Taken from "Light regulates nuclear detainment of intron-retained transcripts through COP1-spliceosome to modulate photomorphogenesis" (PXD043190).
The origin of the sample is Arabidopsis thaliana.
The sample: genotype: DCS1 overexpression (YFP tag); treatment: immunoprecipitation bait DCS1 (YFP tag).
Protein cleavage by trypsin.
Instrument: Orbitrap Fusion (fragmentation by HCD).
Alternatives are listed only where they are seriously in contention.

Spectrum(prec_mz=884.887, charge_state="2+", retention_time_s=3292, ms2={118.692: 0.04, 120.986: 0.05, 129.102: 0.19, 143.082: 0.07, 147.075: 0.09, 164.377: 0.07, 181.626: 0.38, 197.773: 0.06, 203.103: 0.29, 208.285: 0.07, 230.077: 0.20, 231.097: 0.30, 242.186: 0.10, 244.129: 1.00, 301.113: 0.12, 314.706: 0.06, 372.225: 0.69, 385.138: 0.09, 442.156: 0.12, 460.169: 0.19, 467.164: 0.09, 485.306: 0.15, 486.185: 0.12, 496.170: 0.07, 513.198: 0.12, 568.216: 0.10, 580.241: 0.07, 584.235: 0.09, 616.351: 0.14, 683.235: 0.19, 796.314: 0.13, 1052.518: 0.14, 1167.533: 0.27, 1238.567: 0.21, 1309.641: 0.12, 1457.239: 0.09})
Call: TENDAADTGDYMIKPQ (0.99)
PTMs: none
Monoisotopic mass: 1767.7621 Da
Intensity explained: 68%
Bond coverage: 10 of 15
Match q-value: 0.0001
Observed mass: 1767.759 Da
Residues the ladder does not order: T1-E2, N3-D4, T8-Y11
Marked peaks:
y1 +Q: 147.075
y2 +P: 244.129
y3 +K: 372.225
y4 +I: 485.306
y5 +M: 616.351
y9: 1052.518
y10 +D: 1167.533
y11 +A: 1238.567
b2 +TE: 231.097
b4 +ND: 460.169
b4-H2O: 442.156
b5-H2O: 513.198
b6-H2O: 584.235
a2: 203.103
internal-AA: 143.082
internal-ND: 230.077
internal-IK: 242.186
internal-NDA: 301.113